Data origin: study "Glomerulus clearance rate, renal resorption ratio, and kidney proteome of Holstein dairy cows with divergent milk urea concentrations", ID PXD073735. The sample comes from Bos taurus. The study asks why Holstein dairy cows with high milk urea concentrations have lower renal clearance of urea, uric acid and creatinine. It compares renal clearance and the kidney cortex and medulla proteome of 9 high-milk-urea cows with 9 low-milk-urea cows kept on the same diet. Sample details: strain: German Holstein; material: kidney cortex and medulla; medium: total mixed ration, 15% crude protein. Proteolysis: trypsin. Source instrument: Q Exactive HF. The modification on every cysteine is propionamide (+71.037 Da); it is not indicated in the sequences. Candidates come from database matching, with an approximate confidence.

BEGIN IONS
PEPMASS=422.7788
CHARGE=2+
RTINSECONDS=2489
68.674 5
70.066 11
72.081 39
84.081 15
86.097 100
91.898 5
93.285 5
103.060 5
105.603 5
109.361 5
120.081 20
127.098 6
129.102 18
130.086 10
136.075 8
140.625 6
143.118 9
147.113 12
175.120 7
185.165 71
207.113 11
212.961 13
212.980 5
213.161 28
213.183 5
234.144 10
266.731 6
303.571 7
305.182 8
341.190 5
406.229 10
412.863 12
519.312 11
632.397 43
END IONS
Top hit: LVLLTASK [very strong]
PTMs: none | Elemental formula: C39H73N9O11 | Monoisotopic mass: 843.5430 Da | Share of listed intensity explained: 70% | Bond coverage: 6 of 7
Annotated peaks:
* 86.097 = imm(L/I)
* 185.165 = a2
* 632.397 = y6
* 72.081 = imm(V)
* 213.161 = b2
* 129.102 = y1-18
* 84.081 = imm(K-17)
* 147.113 = y1
* 519.312 = y5
* 234.144 = y2
* 406.229 = y4
* 130.086 = y1-17
* 305.182 = y3